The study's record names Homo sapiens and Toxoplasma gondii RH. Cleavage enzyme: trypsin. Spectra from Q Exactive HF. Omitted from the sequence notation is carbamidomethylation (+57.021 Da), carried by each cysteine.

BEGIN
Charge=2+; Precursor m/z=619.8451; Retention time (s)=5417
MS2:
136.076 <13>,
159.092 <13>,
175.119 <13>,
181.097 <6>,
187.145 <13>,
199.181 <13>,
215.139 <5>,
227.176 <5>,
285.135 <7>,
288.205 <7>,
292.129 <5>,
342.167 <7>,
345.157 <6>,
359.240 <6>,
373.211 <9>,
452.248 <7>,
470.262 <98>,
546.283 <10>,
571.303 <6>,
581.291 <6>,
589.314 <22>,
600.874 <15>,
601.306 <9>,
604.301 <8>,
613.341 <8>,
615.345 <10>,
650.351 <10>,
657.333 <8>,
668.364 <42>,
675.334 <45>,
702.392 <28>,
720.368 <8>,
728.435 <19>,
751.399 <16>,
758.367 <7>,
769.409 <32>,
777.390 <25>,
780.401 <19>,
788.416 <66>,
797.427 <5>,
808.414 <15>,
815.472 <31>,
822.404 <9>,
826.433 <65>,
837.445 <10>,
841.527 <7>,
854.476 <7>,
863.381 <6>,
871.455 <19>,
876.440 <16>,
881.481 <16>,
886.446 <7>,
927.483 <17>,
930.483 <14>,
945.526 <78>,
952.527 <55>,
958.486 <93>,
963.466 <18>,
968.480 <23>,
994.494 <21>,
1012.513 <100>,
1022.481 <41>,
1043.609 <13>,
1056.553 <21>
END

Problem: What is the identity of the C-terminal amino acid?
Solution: The residue is lysine (K).

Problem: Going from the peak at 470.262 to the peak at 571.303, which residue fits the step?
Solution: The interval measures 101.041 and matches threonine (T), residue mass 101.048.

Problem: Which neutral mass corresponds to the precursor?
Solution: In daltons, 1237.676, from (m/z − 1.00728) × 2.

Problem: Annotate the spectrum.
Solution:
373.211: y3
470.262: y4
571.303: y5
826.433: y8
1012.513: y9
227.176: b2
452.248: y4-H2O
650.351: y6-H2O
808.414: y8-H2O
994.494: y9-H2O
945.526: b9-H2O
199.181: a2
345.157: WGT internal
159.092: immonium W

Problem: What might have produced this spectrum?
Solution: ILWGTPTPPEK [0.99]

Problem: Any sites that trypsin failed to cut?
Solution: None were missed.